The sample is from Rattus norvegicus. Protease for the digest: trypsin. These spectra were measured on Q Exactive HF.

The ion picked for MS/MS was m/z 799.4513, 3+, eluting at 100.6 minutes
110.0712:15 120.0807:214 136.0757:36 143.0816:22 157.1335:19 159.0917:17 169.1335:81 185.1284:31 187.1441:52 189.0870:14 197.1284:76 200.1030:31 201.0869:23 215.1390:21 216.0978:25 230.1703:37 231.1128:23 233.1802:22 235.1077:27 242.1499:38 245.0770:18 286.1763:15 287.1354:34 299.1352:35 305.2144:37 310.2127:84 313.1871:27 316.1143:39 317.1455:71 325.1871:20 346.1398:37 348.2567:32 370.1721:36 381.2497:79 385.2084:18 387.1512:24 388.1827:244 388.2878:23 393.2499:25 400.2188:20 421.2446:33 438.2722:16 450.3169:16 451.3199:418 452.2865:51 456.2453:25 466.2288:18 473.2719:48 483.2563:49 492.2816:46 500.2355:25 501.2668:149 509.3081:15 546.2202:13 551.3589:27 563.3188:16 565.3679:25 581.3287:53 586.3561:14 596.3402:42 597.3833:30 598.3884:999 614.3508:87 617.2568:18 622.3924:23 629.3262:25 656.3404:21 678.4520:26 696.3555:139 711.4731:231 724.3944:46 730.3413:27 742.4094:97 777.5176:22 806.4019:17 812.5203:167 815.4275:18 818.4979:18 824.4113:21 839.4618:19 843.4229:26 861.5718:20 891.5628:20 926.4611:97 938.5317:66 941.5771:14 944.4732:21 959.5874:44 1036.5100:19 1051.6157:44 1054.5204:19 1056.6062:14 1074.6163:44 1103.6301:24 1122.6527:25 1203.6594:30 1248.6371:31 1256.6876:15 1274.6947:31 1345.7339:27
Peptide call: TSQAILQPVLAAEDFTIFK(+304.21)
Conf.: confident, 99%
Elemental formula: C105[13C]7H179N23[15N]2O32; Calculated monoisotopic mass: 2395.3324 Da; Intensity explained: 77%; Organism: Rattus norvegicus; Observed mass: 2395.332 Da
Peak assignments: immonium F at 120.0807; AA internal at 143.0816; AI-CO internal at 157.1335; PV-CO internal at 169.1335; AI internal at 185.1284; TI-CO internal at 187.1441; b2 at 189.0870; PV internal at 197.1284; QA internal at 200.1030; AE internal at 201.0869; TI internal at 215.1390; SQ internal at 216.0978; LQ internal at 242.1499; ED internal at 245.0770; SQA internal at 287.1354; b3-H2O at 299.1352; whole tag at 305.2144; PVL internal at 310.2127; QAI internal at 313.1871; AED internal at 316.1143; b3 at 317.1455; QPV internal at 325.1871; b4-H2O at 370.1721; PVLA internal at 381.2497; LAAE internal at 385.2084; AAED internal at 387.1512; b4 at 388.1827; SQAI internal at 400.2188; LQPV internal at 438.2722; y1 at 451.3199; ILQP internal at 452.2865; a5 at 473.2719; b5-H2O at 483.2563; b5 at 501.2668; PVLAAE internal at 581.3287; a6 at 586.3561; b6-H2O at 596.3402; y2 at 598.3884; b6 at 614.3508; y3 at 711.4731; b7-H2O at 724.3944; b7 at 742.4094; y4 at 812.5203; b8 at 839.4618; b9 at 938.5317; y5-H2O at 941.5771; y5 at 959.5874; b10 at 1051.6157; y6-H2O at 1056.6062; y6 at 1074.6163; b11 at 1122.6527; y7 at 1203.6594; y8-H2O at 1256.6876; y8 at 1274.6947; y9 at 1345.7339